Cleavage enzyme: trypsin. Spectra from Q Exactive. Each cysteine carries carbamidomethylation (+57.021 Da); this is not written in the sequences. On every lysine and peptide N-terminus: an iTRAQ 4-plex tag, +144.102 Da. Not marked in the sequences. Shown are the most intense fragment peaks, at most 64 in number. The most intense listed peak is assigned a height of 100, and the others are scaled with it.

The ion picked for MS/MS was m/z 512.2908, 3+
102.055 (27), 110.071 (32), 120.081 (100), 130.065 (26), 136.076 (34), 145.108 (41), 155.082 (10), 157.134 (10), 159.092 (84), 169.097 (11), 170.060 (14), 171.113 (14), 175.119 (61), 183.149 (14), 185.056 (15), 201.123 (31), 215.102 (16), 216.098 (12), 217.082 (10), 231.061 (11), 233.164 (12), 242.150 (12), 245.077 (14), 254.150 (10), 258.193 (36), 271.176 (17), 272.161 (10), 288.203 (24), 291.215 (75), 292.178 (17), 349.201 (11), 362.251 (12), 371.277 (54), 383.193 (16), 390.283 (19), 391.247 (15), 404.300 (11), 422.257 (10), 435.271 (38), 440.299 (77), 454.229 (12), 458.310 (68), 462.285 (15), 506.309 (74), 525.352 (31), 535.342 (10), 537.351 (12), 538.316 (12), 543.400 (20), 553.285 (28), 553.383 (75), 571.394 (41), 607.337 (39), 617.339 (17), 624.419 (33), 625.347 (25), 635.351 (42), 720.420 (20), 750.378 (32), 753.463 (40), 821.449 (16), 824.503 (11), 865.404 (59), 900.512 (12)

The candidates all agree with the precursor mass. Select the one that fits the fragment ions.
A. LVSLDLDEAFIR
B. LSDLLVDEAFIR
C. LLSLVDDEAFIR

Choose C, LLSLVDDEAFIR. Totals of matched b and y ions: 8 for A, 9 for B and 12 for C.

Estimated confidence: secure, 99%
Annotation:
imm E	102.06
imm F	120.08
cleaved tag	145.11
y1	175.12
internal LS	201.12
internal VD	215.10
internal DE-CO	217.08
internal DD	231.06
internal DE	245.08
b1	258.19
y2-NH3	271.18
y2	288.20
b2	371.28
y3	435.27
b3-H2O	440.30
b3	458.31
y4	506.31
a4	543.40
b4-H2O	553.38
b4	571.39
y5-H2O	617.34
y5	635.35
y6	750.38
y7	865.40
b7	900.51